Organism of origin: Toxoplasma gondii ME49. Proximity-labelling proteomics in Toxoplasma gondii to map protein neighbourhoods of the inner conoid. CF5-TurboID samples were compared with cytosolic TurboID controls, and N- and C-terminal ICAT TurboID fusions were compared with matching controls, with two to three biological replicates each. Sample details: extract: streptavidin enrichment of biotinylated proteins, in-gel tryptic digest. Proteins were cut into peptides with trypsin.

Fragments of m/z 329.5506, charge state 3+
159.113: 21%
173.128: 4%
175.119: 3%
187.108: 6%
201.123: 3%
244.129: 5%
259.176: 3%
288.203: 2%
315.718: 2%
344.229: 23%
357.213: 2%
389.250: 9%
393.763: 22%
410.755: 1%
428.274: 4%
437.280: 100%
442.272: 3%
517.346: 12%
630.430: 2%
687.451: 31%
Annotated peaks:
159.11 SV-CO internal
173.13 a2
175.12 y1
187.11 SV internal
201.12 b2
244.13 SVG internal
259.18 y4^2+
288.20 y2
315.72 y5^2+
344.23 y6^2+
357.21 b4
389.25 y3
393.76 y7^2+
428.27 y8-H2O^2+
437.28 y8^2+
517.35 y4
630.43 y5
687.45 y6
Putative peptide: ISVGLKTLR
Match confidence: 0.99
Modified residues: none
Formula: C44H83N13O12
Monoisotopic mass: 985.6284 Da
Bonds covered: 8 of 8
Protein match: Acetyl-CoA carboxylase ACC1 (ACC1, S8FE00)
Position in protein: 1796-1804
Organism: Toxoplasma gondii
Neutral mass: 985.630 Da
Residues the ladder does not order: none